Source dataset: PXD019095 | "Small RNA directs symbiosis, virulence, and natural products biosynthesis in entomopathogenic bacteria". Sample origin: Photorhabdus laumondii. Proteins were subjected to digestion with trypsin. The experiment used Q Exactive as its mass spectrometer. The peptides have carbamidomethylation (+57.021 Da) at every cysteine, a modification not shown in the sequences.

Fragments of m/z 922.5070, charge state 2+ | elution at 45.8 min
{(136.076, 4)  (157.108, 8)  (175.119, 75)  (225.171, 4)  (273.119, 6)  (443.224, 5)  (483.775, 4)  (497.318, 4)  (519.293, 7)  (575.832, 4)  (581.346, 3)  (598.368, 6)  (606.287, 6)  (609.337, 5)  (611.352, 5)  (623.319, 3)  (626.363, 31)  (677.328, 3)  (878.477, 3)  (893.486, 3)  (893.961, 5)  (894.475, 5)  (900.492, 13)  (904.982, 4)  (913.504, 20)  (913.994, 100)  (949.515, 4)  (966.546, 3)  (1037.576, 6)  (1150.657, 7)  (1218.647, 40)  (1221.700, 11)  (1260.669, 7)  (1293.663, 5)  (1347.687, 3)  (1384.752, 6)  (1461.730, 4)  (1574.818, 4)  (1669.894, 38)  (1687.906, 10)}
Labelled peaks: 175.119 y1 +R | 623.319 y5 | 878.477 y8 +ALA | 949.515 y9 +A | 1218.647 y12 +PTA | 1347.687 y13 +E | 1461.730 y14 +N | 1574.818 y15 +I | 1687.906 y16 +I | 497.318 b4 | 626.363 b5 +E | 966.546 b9 | 483.775 b9^2+ | 1037.576 b10 +A | 519.293 b10^2+ | 1150.657 b11 +L | 575.832 b11^2+ | 1221.700 b12 +A | 611.352 b12^2+ | 1384.752 b13 +Y | 1669.894 b16 +GLD | 157.108 y1-H2O | 273.119 y2-NH3 | 443.224 y4-NH3 | 606.287 y5-NH3 | 677.328 y6-NH3 | 609.337 b5-NH3 | 598.368 a5 | 913.504 p-H2O^2+ | 913.994 p-NH3^2+ | 136.076 Imm-Y
Top hit: RIINEPTAAALAYGLDR - 0.99
Modifications: none; Chemical formula: C81H134N24O25; Calculated monoisotopic mass: 1842.9952 Da; Mass error: +2.3 ppm; Intensity explained: 90%; Bonds covered: 12 of 16; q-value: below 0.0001; Protein: Chaperone protein DnaK (dnaK, Q7N8Y4); Protein's organism: Photorhabdus laumondii; Precursor neutral mass: 1842.999 Da; Stretches of unproven order: P6-A8, G14-D16